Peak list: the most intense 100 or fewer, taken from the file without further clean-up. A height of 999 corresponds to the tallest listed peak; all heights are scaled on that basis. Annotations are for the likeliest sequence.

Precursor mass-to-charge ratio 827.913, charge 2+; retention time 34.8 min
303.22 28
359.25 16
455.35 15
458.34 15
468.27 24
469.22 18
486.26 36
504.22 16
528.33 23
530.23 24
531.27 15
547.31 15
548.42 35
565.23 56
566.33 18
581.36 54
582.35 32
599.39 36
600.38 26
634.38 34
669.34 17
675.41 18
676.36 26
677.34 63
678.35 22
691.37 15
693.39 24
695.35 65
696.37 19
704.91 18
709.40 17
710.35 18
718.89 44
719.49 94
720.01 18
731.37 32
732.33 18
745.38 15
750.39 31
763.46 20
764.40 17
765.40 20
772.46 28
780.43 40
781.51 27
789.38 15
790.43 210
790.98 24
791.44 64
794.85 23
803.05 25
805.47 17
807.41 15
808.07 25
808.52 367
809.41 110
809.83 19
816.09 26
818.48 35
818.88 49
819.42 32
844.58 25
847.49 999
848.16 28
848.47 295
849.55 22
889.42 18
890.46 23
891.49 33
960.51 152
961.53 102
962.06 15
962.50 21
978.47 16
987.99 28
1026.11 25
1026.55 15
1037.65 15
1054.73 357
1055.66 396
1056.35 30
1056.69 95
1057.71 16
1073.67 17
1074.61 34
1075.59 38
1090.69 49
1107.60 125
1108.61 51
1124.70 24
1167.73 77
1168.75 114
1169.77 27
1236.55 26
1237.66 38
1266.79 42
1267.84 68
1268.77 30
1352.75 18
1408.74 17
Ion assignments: y2 303.22 | y4 565.23 | y5 693.39 | y6 750.39 | y7 847.49 | y8 960.51 | y9 1107.60 | y10 1236.55 | b6 695.35 | b7 808.52 | b9 962.50 | b10 1090.69 | b11 1237.66 | y5-NH3 676.36 | b5-H2O 530.23 | b6-H2O 677.34 | b7-H2O 790.43 | a7 780.43 | y4 M+1 566.33 | b6 M+1 696.37 | b7 M+1 809.41 | y8 M+1 961.53 | y9 M+1 1108.61
ID: VFATEFLPGQFDQR, almost certain, 99%
Chemical formula: C77H111N19O22
Theoretical neutral mass: 1653.8151 Da
Explained intensity: 45%
Bonds covered: 9 of 13
Protein's organism: Bifidobacterium longum
Order taken from the database: V1-T4, Q13-R14

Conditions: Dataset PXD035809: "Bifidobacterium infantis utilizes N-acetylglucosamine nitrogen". The study covers Bifidobacterium longum subsp. infantis and Bifidobacterium longum subsp. infantis ATCC 15697 = JCM 1222 = DSM 20088. Conditions of this sample: strain: ATCC 15697 (UMA 272); material: cells; medium: modified MRS with L-cysteine 0.03% only; time: mid-exponential phase. The protease used was trypsin. For these measurements the instrument was Orbitrap Fusion. The fragment scans are low resolution (about ±0.5 m/z).